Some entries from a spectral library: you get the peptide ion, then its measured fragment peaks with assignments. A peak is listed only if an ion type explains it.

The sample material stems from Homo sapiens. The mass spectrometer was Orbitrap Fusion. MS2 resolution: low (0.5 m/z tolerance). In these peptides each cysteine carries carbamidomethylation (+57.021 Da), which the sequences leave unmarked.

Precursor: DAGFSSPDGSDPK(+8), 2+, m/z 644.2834
120.10 (44) [imm. F]
137.15 (33) [y1-H2O]
155.13 (16) [y1]
159.06 (26) [a2]
169.09 (8) [b2-H2O]
187.08 (35) [b2]
226.11 (9) [b3-H2O]
234.17 (14) [y2-H2O]
244.10 (49) [b3]
252.21 (100) [y2]
349.24 (17) [y3-H2O]
363.19 (10) [a4]
440.31 (7) [y9-H2O²⁺]
454.24 (10) [y4]
511.34 (18) [y5]
608.36 (8) [y6-H2O]
723.37 (33) [y7]
724.40 (15) [y7 iso1]
810.38 (20) [y8]
879.48 (18) [y9-H2O]
897.44 (42) [y9]
898.44 (15) [y9 iso1]
1044.49 (7) [y10]
1101.55 (7) [y11]
Match confidence: 99%

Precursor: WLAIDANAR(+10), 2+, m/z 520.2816
167.06 (4) [y1-H2O]
185.14 (16) [y1]
238.12 (4) [y2-H2O]
256.13 (17) [y2]
272.19 (65) [a2]
283.16 (10) [b2-NH3]
300.17 (24) [b2]
352.24 (4) [y3-H2O]
371.19 (11) [b3]
423.26 (3) [y4-H2O]
441.29 (46) [y4]
442.24 (8) [y4 iso1]
556.27 (25) [y5]
557.30 (6) [y5 iso1]
669.39 (27) [y6]
670.39 (10) [b6]
722.39 (3) [y7-H2O]
740.44 (100) [y7]
741.44 (38) [y7 iso1]
853.48 (31) [y8]
854.49 (19) [y8 iso1]
Match confidence: 99%

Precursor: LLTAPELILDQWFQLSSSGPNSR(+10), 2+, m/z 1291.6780
199.13 (45) [a2]
227.12 (90) [b2]
310.23 (52) [b3-H2O]
328.23 (38) [b3]
381.23 (35) [b4-H2O]
399.27 (18) [b4]
483.24 (27) [y4]
496.35 (12) [b5]
540.20 (40) [y5]
607.33 (37) [b6-H2O]
608.32 (17) [b6-H2O iso1]
625.38 (22) [b6]
627.28 (39) [y6]
714.31 (50) [y7]
715.35 (16) [y7 iso1]
720.40 (27) [b7-H2O]
721.38 (14) [b7-H2O iso1]
738.44 (23) [b7]
739.41 (13) [b7 iso1]
801.35 (100) [y8]
802.38 (35) [y8 iso1]
833.51 (19) [b8-H2O]
851.45 (16) [b8]
914.45 (66) [y9]
915.42 (27) [y9 iso1]
1025.49 (14) [y10-NH3]
1042.47 (69) [y10]
1043.48 (35) [y10 iso1]
1092.77 (14) [y19²⁺]
1189.53 (95) [y11]
1190.52 (57) [y11 iso1]
1375.56 (67) [y12]
1376.61 (53) [y12 iso1]
1486.60 (21) [y13-NH3]
1487.60 (19) [y13-NH3 iso1]
1503.64 (67) [y13]
1504.61 (56) [y13 iso1]
1618.59 (73) [y14]
1619.60 (62) [y14 iso1]
1731.67 (81) [y15]
1732.70 (79) [y15 iso1]
Match confidence: 99%